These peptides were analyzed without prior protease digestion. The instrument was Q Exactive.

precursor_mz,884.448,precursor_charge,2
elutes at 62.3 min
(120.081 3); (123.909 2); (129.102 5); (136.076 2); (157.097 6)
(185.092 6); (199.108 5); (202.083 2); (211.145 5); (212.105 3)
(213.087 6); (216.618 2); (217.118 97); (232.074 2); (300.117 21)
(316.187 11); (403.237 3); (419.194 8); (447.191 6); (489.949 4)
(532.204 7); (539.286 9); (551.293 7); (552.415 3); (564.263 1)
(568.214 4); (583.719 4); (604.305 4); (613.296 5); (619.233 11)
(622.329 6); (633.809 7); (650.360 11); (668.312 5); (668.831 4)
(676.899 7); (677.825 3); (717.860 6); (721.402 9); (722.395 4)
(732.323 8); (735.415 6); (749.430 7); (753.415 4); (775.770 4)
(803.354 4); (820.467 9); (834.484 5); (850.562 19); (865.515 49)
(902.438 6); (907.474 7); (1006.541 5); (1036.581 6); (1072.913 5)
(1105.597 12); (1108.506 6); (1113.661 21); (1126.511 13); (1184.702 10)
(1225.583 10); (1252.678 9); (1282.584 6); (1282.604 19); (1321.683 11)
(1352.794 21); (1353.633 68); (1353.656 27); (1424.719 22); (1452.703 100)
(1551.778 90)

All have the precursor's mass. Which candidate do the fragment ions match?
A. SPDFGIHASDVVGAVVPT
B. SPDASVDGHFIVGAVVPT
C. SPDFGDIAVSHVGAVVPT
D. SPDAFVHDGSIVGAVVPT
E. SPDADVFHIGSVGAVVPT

Option C.

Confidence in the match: near certain, 99%
Fragment annotation: imm. F at 120.081; a2+ at 157.097; b2+ at 185.092; y2-H2O+ at 199.108; int PD at 213.087; y2+ at 217.118; b3+ at 300.117; y3+ at 316.187; a4+ at 419.194; b4+ at 447.191; int PDFGD at 532.204; b12++ at 613.296; b6+ at 619.233; b14-H2O++ at 668.312; b15-H2O++ at 717.860; b7+ at 732.323; b8+ at 803.354; b9+ at 902.438; y11+ at 1036.581; b11-H2O+ at 1108.506; b11+ at 1126.511; b12+ at 1225.583; b13+ at 1282.604; b14+ at 1353.633; a15+ at 1424.719; b15+ at 1452.703; b16+ at 1551.778